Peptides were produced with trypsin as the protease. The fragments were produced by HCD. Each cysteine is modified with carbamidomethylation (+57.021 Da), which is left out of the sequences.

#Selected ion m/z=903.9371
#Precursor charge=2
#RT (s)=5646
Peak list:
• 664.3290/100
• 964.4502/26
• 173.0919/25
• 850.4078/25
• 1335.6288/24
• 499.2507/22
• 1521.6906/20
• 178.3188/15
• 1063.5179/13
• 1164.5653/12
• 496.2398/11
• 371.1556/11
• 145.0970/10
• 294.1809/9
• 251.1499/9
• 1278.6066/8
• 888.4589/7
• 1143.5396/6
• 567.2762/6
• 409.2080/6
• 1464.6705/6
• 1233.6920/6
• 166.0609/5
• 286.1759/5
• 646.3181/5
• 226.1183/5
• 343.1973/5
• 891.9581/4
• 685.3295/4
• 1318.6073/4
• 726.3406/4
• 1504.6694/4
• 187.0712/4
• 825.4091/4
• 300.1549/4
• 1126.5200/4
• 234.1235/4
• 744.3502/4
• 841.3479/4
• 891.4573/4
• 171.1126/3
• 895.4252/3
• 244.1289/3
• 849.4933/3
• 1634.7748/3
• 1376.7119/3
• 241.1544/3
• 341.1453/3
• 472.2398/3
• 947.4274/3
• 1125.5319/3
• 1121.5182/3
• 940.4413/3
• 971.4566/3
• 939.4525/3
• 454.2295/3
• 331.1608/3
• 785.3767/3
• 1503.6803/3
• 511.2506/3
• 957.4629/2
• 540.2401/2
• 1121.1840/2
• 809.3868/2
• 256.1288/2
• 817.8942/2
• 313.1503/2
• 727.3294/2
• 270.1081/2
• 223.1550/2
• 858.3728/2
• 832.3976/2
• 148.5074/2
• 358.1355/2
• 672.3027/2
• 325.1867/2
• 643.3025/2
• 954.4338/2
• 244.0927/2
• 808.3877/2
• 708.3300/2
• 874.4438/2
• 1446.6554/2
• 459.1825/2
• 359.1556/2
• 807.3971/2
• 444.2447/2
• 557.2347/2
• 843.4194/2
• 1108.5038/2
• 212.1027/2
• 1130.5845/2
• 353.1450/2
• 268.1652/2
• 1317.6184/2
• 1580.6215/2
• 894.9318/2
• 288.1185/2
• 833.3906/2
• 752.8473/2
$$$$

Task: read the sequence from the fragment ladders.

Precursor m/z 903.9371, charge 2+, neutral mass 1805.860 Da.

y series from the C-terminal end, starting value H2O + H+ (19.018):
y2 294.1809: +275.1631 = a mass that would fit F + K
y3 409.2080: +115.0271 = D
y4 496.2398: +87.0318 = S
y5 567.2762: +71.0364 = A
y6 664.3290: +97.0528 = P
y7 850.4078: +186.0788 = W
y8 964.4502: +114.0424 = N
y9 1063.5179: +99.0677 = V
y10 1164.5653: +101.0474 = T
y11 1278.6066: +114.0413 = N
y12 1335.6288: +57.0222 = G
y13 1464.6705: +129.0417 = E
y14 1521.6906: +57.0201 = G
y15 1634.7748: +113.0842 = L/I
From the end of the y ladder to the whole peptide (MH+): 172.09 = a mass that would fit A + T

The b series goes from the N-terminus, and its starting value is a proton (1.007):
b2 173.0919: +172.0846 = a mass that would fit A + T
b3 286.1759: +113.0840 = L/I
b4 343.1973: +57.0214 = G
b5 472.2398: +129.0425 = E
b7 643.3025: +171.0627 = a mass that would fit G + N
b8 744.3502: +101.0477 = T
b9 843.4194: +99.0692 = V
b10 957.4629: +114.0435 = N
b11 1143.5396: +186.0767 = W

Putting the steps together: (172.0846 Da)LGEGNTVNWPASD(275.1631 Da). This is not a full sequence. I and L are not distinguished.

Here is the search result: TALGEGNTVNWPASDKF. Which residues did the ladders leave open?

- TA: calculated 172.085, observed 172.0846
- KF: calculated 275.163, observed 275.1631
Calculated mass 1805.858 Da; observed 1805.860 Da.

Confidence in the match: confident
Identified fragments: [(664.33, "y6"), (964.45, "y8"), (173.09, "b2"), (850.41, "y7"), (1335.63, "y12"), (499.25, "int(PASDK)"), (1521.69, "y14"), (1063.52, "y9"), (1164.57, "y10"), (496.24, "y4"), (371.16, "int(PASD)"), (145.10, "a2"), (294.18, "y2"), (1278.61, "y11"), (1143.54, "b11"), (567.28, "y5"), (409.21, "y3"), (1464.67, "y13"), (286.18, "b3"), (646.32, "y6-18"), (343.20, "b4"), (1318.61, "y12-17"), (726.34, "b8-18"), (1504.67, "y14-17"), (187.07, "int(GE)"), (825.41, "b9-18"), (300.15, "int(LGE)"), (1126.52, "b11-17"), (744.35, "b8"), (171.11, "int(LG)"), (895.43, "parent-17^2+"), (244.13, "int(DK)"), (1634.77, "y15"), (472.24, "b5"), (947.43, "y8-17"), (1125.53, "b11-18"), (940.44, "b10-17"), (939.45, "b10-18"), (454.23, "b5-18"), (331.16, "int(SDK)"), (1503.68, "y14-18"), (511.25, "b6-18"), (957.46, "b10"), (809.39, "y15-17^2+"), (256.13, "int(PAS)"), (817.89, "y15^2+"), (313.15, "int(SDK-18)"), (727.33, "b8-17"), (832.40, "y7-18"), (358.14, "int(GEGN)"), (325.19, "b4-18"), (643.30, "b7"), (244.09, "int(GEG)"), (1446.66, "y13-18"), (444.24, "a5"), (843.42, "b9"), (268.17, "b3-18"), (1317.62, "y12-18"), (894.93, "parent-18^2+")]